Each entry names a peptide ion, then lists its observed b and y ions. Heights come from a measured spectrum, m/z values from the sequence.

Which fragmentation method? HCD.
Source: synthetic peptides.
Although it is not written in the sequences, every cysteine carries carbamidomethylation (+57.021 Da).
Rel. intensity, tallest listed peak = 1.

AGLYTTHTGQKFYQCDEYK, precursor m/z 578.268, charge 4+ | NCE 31
(129.066 0.524) = b2,(147.113 0.568) = y1,(242.150 0.294) = b3,(310.176 0.807) = y2,
(439.219 0.238) = y3,(568.588 0.349) = y13³⁺,(602.270 0.097) = y14³⁺,(635.953 0.529) = y15³⁺,
(640.784 0.079) = y9²⁺,(690.307 1.000) = y16³⁺,(714.276 0.392) = y5,(728.002 0.210) = y17³⁺,
(733.324 0.328) = y11²⁺,(747.009 0.556) = y18³⁺,(783.848 0.645) = y12²⁺,(842.335 0.405) = y6,
(852.378 0.737) = y13²⁺,(902.902 0.576) = y14²⁺,(953.425 0.922) = y15²⁺,(1005.398 0.806) = y7,
(1034.957 0.374) = y16²⁺,(1152.467 0.357) = y8

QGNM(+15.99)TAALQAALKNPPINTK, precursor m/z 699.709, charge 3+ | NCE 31
(147.113 0.166) = y1,(186.087 0.069) = b2,(248.160 0.239) = y2,(300.130 0.037) = b3,
(362.203 0.158) = y3,(456.269 0.073) = y8²⁺,(572.340 0.175) = y5,(583.848 0.085) = y11²⁺,
(647.878 0.103) = y12²⁺,(669.393 1.000) = y6,(690.288 0.086) = b7,(704.420 0.208) = y13²⁺,
(739.938 0.271) = y14²⁺,(775.457 0.333) = y15²⁺,(783.436 0.450) = y7,(825.981 0.285) = y16²⁺,
(899.498 0.042) = y17²⁺,(911.531 0.248) = y8,(1024.615 0.132) = y9,(1095.652 0.153) = y10,
(1166.689 0.114) = y11

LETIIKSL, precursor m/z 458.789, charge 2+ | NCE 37
(132.102 0.191) = y1,(219.134 0.157) = y2,(243.134 0.688) = b2,(344.182 0.293) = b3,
(347.229 1.000) = y3,(393.242 0.035) = b7²⁺,(457.266 0.038) = b4,(460.313 0.344) = y4,
(573.397 0.043) = y5,(674.445 0.090) = y6,(785.477 0.053) = b7,(803.487 0.020) = y7

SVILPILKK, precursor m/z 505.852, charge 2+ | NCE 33
(147.113 0.052) = y1,(187.108 0.500) = b2,(275.208 0.143) = y2,(299.718 0.150) = y5²⁺,
(300.192 0.342) = b3,(356.260 0.027) = y6²⁺,(388.292 0.155) = y3,(412.802 0.029) = y7²⁺,
(413.276 0.017) = b4,(462.336 0.011) = y8²⁺,(501.376 0.028) = y4,(598.429 1.000) = y5,
(711.513 0.417) = y6,(824.597 0.629) = y7

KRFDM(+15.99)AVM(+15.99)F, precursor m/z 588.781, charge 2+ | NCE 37
(166.086 0.581) = y1,(274.153 0.022) = b4²⁺,(285.203 0.126) = b2,(313.122 1.000) = y2,
(347.671 0.152) = b5²⁺,(383.189 0.524) = b6²⁺,(412.190 0.056) = y3,(432.272 0.033) = b3,
(432.723 0.312) = b7²⁺,(506.241 0.037) = b8²⁺,(547.299 0.747) = b4,(694.334 0.343) = b5,
(765.371 0.814) = b6,(864.440 0.592) = b7,(1011.475 0.029) = b8

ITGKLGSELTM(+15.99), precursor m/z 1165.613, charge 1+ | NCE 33
(166.053 0.263) = y1,(215.139 0.266) = b2,(267.101 0.396) = y2,(400.255 0.540) = b4,
(513.340 1.000) = b5,(570.361 0.293) = b6,(657.393 0.175) = b7,(786.436 0.512) = b8,
(899.520 0.319) = b9

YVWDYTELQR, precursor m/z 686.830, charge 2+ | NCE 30
(175.119 0.063) = y1,(263.139 0.253) = b2,(303.178 0.045) = y2,(405.211 0.005) = y6²⁺,
(416.262 0.084) = y3,(449.218 0.019) = b3,(545.304 0.092) = y4,(555.764 0.049) = y8²⁺,
(564.245 0.038) = b4,(646.352 0.250) = y5,(809.415 0.419) = y6,(924.442 0.487) = y7,
(1110.521 1.000) = y8,(1209.590 0.041) = y9

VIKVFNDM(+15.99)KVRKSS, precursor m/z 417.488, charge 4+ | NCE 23
(106.050 0.004) = y1,(193.082 0.004) = y2,(213.160 0.060) = b2,(284.497 0.035) = y7³⁺,
(288.677 0.003) = y5²⁺,(294.199 0.005) = b5²⁺,(321.177 0.002) = y3,(322.839 0.007) = y8³⁺,
(341.255 0.014) = b3,(351.221 0.002) = b6²⁺,(352.724 0.004) = y6²⁺,(360.854 0.007) = y9³⁺,
(408.734 0.018) = b7²⁺,(409.877 0.014) = y10³⁺,(426.242 0.104) = y7²⁺,(440.323 0.008) = b4,
(442.899 0.026) = y11³⁺,(477.278 0.006) = y4,(483.755 0.051) = y8²⁺,(485.598 0.941) = y12³⁺,
(492.290 0.004) = b12³⁺,(521.301 0.008) = b13³⁺,(523.292 1.000) = y13³⁺,(540.777 0.070) = y9²⁺,
(576.346 0.007) = y5,(587.392 0.003) = b5,(614.311 0.086) = y10²⁺,(663.845 0.209) = y11²⁺,
(704.441 0.003) = y6,(727.893 0.024) = y12²⁺,(816.461 0.005) = b7

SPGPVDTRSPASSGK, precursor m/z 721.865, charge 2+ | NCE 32
(147.113 0.078) = y1,(185.092 0.105) = b2,(204.134 0.137) = y2,(242.114 0.060) = b3,
(291.166 0.134) = y3,(378.198 0.100) = y4,(438.235 0.016) = b5,(445.738 0.074) = y9²⁺,
(503.252 0.012) = y10²⁺,(533.270 0.019) = b11²⁺,(546.288 0.084) = y6,(553.262 0.093) = b6,
(601.312 0.410) = y12²⁺,(629.823 1.000) = y13²⁺,(633.320 0.038) = y7,(648.813 0.044) = b14²⁺,
(678.349 0.518) = y14²⁺,(789.421 0.019) = y8,(810.410 0.018) = b8,(890.469 0.308) = y9,
(897.442 0.037) = b9,(1005.496 0.145) = y10,(1065.532 0.079) = b11,(1104.564 0.045) = y11,
(1152.564 0.063) = b12,(1201.617 0.105) = y12,(1239.596 0.055) = b13,(1258.639 0.272) = y13,
(1296.618 0.047) = b14